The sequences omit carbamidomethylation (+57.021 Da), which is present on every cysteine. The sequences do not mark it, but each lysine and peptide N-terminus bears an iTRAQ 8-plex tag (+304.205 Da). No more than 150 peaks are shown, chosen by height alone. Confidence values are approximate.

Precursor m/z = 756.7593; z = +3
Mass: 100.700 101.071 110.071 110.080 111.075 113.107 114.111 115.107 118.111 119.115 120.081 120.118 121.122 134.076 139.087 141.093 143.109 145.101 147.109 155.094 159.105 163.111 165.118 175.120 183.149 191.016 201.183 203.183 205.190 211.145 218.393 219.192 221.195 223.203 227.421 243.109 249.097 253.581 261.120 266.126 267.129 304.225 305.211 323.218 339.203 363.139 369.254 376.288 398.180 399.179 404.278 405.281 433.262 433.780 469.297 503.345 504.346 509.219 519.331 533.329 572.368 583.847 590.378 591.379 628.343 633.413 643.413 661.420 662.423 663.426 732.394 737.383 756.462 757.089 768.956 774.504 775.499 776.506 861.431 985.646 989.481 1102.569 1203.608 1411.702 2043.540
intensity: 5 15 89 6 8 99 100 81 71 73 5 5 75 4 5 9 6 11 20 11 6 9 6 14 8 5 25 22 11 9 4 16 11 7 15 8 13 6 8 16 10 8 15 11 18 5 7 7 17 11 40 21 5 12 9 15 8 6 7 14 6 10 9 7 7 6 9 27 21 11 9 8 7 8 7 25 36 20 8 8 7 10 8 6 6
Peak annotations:
175.120: y1 +R
732.394: y6
861.431: y7 +E
989.481: y8 +Q
1102.569: y9 +L
1203.608: y10 +T
369.254: b1(2+) +K
433.780: b2(2+) +E
469.297: b3(2+) +A
533.329: b4(2+) +Q
583.847: b5(2+) +T
768.956: b8(2+) +LQE
101.071: imm(Q)
305.211: cleaved tag
113.107: tag reporter
114.111: tag reporter
115.107: tag reporter
118.111: tag reporter
119.115: tag reporter
120.118: tag reporter
121.122: tag reporter
Candidates:
1) KEAQTLQEELESVR 90%
Mods: only the fixed ones
Backbone bonds with an ion: 9 of 13
Precursor neutral mass: 2267.256 Da
Residues the ladder does not order: E9-V13

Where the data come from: Taxon: Capra hircus. Experimental condition: strain: Anhui white goat; material: ovary; itraq mix: prepubertal and pubertal ovaries. The protease here was trypsin. Instrument of acquisition: Q Exactive HF.